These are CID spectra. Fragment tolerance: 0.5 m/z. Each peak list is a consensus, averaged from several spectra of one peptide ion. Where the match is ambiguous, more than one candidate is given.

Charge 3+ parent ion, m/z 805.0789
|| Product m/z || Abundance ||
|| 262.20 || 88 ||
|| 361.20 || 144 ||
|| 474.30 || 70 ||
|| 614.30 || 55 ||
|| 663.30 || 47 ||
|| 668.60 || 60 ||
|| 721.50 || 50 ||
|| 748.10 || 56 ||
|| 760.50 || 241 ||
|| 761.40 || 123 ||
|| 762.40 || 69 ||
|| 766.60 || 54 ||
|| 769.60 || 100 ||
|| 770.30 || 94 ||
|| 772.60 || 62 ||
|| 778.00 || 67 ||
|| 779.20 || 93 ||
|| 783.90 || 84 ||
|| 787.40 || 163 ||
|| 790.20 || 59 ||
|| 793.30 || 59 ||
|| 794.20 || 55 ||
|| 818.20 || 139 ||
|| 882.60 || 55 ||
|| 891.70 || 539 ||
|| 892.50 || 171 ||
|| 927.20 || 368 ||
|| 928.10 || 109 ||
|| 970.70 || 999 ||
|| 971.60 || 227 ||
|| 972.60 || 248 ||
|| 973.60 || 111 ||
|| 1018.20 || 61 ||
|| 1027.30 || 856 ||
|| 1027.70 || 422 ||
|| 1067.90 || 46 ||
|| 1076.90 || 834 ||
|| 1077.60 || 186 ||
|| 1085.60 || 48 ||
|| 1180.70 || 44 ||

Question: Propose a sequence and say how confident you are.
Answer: NM[Oxidation]VLSAFPSDLHLPDPFAQGLK
Estimated confidence: 0.99
Next best: nothing close

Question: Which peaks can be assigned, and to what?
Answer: b2 (262.20); b3 (361.20); b4 (474.30); b6-H2O (614.30); y6 (663.30); y12++ (668.60); b13++ (721.50); y7 (760.50); y14++ (769.60); b14++ (770.30); y15++ (818.20); y16-H2O++ (882.60); y16++ (891.70); y17++ (927.20); y18++ (970.70); y9 (972.60); y9 13C (973.60); y19-H2O++ (1018.20); y19++ (1027.30); y20++ (1076.90); b20++ (1077.60); y10 (1085.60)

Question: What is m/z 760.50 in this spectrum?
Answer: m/z: 760.50 | Ion: y7 | Description: the last 7 residues (PFAQGLK), charge 1+